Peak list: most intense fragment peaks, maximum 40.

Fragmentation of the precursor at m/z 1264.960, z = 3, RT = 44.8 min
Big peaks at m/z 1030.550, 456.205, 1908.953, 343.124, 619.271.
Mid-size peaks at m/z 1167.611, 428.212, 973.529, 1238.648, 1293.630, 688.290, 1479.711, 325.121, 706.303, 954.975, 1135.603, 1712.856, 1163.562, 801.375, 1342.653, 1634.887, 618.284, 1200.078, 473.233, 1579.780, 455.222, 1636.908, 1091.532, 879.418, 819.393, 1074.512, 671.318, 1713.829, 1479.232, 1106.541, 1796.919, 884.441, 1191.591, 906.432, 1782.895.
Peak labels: y9 = 1030.55; y10 = 1167.61; y11 = 1238.65; y15 = 1712.86; y17 = 1908.95; y17^2+ = 954.98; y22^2+ = 1200.08; y25^2+ = 1342.65; y28^2+ = 1479.23; b5 = 473.23; b4-NH3 = 343.12; b5-H2O = 455.22; b5-NH3 = 456.21; b6-H2O = 618.28; b6-NH3 = 619.27; b7-NH3 = 706.30; b8-NH3 = 819.39; b11-H2O = 1091.53; b12-NH3 = 1191.59; internal PVTC[+57.0215]NV = 671.32
Proposed sequence: QSSGLYSLSSVVSVTSSSQPVTC[+57.0215]NVAHPATNTKVD[+57.0215]K
Reliability: very weak, 20%
Not ruled out: QSSGLYSLSSVVSVTSSSQPVTC[+57.0215]NVAHPATNTK[+57.0215]VDK (very weak, 10%); QSSGLYSLSSVVSVTSSSQPVTC[+57.0215]NVAH[+57.0215]PATNTKVDK (very weak, 5%); none of these (moderate, 65%)
Neutral mass: 3791.858 Da

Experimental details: The sample material stems from Mus musculus. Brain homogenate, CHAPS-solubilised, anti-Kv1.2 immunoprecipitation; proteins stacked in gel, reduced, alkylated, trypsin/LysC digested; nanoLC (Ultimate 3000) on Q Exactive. Experimental condition: extract: anti-Kv1.2 immunoprecipitate (CHAPS-solubilised). Proteolysis was carried out with trypsin. The peptides were measured on Q Exactive.